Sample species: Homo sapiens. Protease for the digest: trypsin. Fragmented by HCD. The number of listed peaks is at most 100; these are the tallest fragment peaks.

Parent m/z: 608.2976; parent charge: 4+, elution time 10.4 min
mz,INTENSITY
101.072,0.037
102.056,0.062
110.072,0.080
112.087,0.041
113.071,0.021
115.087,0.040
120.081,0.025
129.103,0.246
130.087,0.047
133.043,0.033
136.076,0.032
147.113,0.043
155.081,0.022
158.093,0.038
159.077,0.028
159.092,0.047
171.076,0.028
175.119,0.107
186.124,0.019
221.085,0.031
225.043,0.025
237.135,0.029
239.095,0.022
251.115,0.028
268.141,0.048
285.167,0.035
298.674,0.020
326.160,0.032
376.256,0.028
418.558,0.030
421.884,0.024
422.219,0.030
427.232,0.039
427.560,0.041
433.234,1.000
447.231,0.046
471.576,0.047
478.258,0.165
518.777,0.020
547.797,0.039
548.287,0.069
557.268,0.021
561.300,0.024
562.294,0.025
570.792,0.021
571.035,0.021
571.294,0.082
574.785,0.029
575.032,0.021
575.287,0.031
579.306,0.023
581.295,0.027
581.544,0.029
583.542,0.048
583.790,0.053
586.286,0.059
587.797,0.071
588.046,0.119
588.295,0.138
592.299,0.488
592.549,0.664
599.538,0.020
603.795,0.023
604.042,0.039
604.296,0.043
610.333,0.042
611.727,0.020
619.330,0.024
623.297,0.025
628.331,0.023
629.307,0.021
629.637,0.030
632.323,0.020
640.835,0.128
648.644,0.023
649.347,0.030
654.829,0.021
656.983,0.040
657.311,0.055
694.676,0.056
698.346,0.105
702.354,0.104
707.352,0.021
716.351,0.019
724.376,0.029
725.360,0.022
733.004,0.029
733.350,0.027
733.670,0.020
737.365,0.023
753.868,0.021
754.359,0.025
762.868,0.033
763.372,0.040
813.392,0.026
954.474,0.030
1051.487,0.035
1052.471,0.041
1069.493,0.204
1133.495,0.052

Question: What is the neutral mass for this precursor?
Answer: The value is 2429.161 Da, the product of (m/z − 1.00728) and 4.

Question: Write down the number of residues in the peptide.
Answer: Residue count: 20.

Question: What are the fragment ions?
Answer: 433.23: y11^3, 592.55: prec-CH4SO^4 13C, 592.30: prec-CH4SO^4, 1069.49: b9-CH4SO, 478.26: y9^2, 640.84: y11-NH3^2, 175.12: y1, 698.35: y12-NH3^2, 702.35: y7, 548.29: y5, 102.06: imm(E), 586.29: y15^3, 657.31: b5-NH3, 1133.50: b9, 268.14: b2-NH3, 471.58: y12^3, 159.09: imm(W), 447.23: y4, 604.30: prec-NH3^4 13C, 610.33: b5-CH4SO, 112.09: imm(R-NH3), 763.37: y13-NH3^2 13C, 547.80: y10-NH3^2, 604.04: prec-NH3^4, 158.09: y1-NH3, 101.07: a1, 285.17: b2, 762.87: y13-NH3^2, 629.64: y16^3 13C, 649.35: y11^2, 724.38: b6-CH4SO, 813.39: y14-NH3^2, 603.80: prec-H2O^4, 629.31: y16^3

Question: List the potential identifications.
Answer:
1) QRLM[Oxidation]ENTEDWRPRPGTGQSR (confident)

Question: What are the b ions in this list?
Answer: b2 and b9.

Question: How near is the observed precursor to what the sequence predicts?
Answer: By calculation the m/z is 608.2977, which means an error of -0.2 ppm.

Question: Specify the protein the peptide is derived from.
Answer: PDZ and LIM domain protein 7 (PDLIM7, Q9NR12), residues 146 to 165.